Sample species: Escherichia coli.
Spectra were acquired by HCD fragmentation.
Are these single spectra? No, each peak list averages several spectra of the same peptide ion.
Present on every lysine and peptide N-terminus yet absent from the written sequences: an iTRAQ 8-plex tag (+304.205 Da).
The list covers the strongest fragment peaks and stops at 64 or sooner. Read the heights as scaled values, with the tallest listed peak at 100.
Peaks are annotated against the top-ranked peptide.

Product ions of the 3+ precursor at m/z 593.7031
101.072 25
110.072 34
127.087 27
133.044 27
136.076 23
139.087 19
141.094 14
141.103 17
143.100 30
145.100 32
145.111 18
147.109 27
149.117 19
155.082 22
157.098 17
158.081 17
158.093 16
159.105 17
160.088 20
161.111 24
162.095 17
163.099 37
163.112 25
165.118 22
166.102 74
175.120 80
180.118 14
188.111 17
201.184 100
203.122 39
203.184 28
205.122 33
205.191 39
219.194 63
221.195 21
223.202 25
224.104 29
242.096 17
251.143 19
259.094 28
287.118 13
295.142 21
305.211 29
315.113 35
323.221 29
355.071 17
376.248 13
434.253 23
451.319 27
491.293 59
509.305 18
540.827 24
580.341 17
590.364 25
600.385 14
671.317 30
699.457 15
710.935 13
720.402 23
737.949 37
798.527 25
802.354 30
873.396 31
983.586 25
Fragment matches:
175.12 → y1
180.12 → y3++
600.39 → y5
699.46 → y6
798.53 → y7
434.25 → b1
491.29 → b3++
540.83 → b4++
590.36 → b5++
710.94 → b7++
158.09 → y1-NH3
101.07 → immonium Q
305.21 → cleaved tag
Putative peptide: EKDVVLQIAR
Probability correct: 99%
Other possibilities: none
Mods: only the fixed ones | Theoretical neutral mass: 1778.0875 Da | Protein: N-acetylmuramoyl-L-alanine amidase AmiC (amiC, P63883) | Location: 211-220 | Protein's organism: Escherichia coli | Residues whose order the peaks leave open: K2-D3, L6-Q7, I8-A9